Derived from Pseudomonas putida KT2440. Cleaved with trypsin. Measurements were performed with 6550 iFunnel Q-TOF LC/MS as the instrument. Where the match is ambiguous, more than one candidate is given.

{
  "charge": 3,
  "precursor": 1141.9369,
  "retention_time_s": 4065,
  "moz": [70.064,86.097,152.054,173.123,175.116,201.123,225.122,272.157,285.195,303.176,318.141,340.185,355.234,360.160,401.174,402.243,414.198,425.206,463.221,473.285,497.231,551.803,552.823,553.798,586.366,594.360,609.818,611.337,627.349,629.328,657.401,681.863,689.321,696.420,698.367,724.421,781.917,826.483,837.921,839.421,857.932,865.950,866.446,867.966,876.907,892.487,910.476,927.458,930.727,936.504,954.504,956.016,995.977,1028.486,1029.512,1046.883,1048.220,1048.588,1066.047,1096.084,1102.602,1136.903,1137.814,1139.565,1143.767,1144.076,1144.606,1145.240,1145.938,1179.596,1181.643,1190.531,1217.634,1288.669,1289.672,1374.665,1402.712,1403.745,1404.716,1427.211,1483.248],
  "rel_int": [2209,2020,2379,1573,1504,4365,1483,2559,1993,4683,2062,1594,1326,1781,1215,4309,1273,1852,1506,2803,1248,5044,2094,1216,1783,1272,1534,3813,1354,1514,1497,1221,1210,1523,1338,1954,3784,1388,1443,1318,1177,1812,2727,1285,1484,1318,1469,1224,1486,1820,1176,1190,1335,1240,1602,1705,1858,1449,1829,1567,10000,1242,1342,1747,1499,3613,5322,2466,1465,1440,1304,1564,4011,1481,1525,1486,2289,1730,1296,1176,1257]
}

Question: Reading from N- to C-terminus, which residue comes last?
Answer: R, arginine.

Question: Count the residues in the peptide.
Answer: 34 residues long.

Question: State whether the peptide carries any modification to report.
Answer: No, none.

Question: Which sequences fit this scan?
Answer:
1) SLAPELLTEINLGGTAIGTGINADPGYQALAVQR [99%]

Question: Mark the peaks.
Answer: 70.064 immonium P, 86.097 immonium L/I, 175.116 y1+, 201.123 b2+, 272.157 b3+, 303.176 y2+, 340.185 PEL internal, 355.234 ALAV internal, 402.243 y3+, 414.198 INAD internal, 473.285 y4+, 551.803 y10++, 586.366 y5+, 611.337 b6+, 657.401 y6+, 724.421 b7+, 865.950 y17++, 866.446 y17++ iso1, 936.504 b9-H2O+, 954.504 b9+, 1102.602 y10+, 1181.643 b11+, 1217.634 y11+, 1288.669 y12+, 1289.672 y12+ iso1, 1402.712 y13+

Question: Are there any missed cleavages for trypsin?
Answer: Zero.

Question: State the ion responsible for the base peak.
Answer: Ion: y10+. m/z: 1102.602. Corresponds to the last 10 residues (PGYQALAVQR), charge 1+.

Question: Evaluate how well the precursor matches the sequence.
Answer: -4.6 ppm, based on a calculated m/z of 1141.9421.